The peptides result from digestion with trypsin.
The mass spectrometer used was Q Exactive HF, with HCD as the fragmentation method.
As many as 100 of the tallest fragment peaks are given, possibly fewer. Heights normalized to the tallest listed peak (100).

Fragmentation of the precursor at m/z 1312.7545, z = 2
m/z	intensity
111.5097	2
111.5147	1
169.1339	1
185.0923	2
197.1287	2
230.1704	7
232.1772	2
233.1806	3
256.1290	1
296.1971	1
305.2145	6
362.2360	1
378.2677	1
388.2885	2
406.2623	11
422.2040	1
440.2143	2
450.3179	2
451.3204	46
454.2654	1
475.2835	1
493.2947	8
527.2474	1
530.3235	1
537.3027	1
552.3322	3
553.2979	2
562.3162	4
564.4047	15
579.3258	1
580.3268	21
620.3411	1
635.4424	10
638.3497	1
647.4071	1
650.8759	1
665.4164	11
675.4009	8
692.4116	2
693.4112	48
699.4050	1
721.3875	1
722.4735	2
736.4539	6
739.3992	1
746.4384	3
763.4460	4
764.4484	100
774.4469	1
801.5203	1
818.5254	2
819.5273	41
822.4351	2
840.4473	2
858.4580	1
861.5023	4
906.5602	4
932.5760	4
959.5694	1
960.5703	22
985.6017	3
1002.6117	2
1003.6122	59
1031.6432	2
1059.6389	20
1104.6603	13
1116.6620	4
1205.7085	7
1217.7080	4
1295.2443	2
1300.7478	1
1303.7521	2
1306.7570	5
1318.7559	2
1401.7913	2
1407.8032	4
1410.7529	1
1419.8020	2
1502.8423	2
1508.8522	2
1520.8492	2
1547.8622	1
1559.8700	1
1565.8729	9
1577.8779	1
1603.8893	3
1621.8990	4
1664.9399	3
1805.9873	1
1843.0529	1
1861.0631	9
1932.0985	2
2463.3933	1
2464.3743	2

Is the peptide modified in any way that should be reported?
Yes; a TMTpro tag on the N-terminus and a TMTpro tag on K21.

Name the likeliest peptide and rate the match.
- [TMTpro]-TSSLAPVVGTTTTTPSPSAIK[TMTpro] [confident, 99%]

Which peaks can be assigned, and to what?
- 169.1339: int PV-28
- 185.0923: int PS
- 197.1287: int PV
- 256.1290: int PSA
- 296.1971: int PVV
- 305.2145: intact tag
- 378.2677: a1
- 406.2623: b1
- 440.2143: int PSPSA
- 451.3204: y1
- 454.2654: int PVVGT
- 475.2835: b2-18
- 493.2947: b2
- 552.3322: a3
- 553.2979: int PSPSAI
- 562.3162: b3-18
- 564.4047: y2
- 580.3268: b3
- 635.4424: y3
- 665.4164: a4
- 675.4009: b4-18
- 693.4112: b4
- 722.4735: y4
- 736.4539: a5
- 746.4384: b5-18
- 764.4484: b5
- 801.5203: y5-18
- 819.5273: y5
- 861.5023: b6
- 906.5602: y6
- 932.5760: a7
- 960.5703: b7
- 985.6017: y7-18
- 1003.6122: y7
- 1031.6432: a8
- 1059.6389: b8
- 1104.6603: y8
- 1116.6620: b9
- 1205.7085: y9
- 1217.7080: b10
- 1300.7478: b11-18
- 1303.7521: parent-18^2
- 1306.7570: y10
- 1318.7559: b11
- 1401.7913: b12-18
- 1407.8032: y11
- 1419.8020: b12
- 1502.8423: b13-18
- 1508.8522: y12
- 1520.8492: b13
- 1547.8622: y13-18
- 1565.8729: y13
- 1603.8893: b14-18
- 1621.8990: b14
- 1664.9399: y14
- 1805.9873: b16
- 1843.0529: y16-18
- 1861.0631: y16
- 1932.0985: y17

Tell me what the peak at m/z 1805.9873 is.
The peak at m/z 1805.9873 is the ion b16, which here means the first 16 residues (TSSLAPVVGTTTTTPS), charge 1+.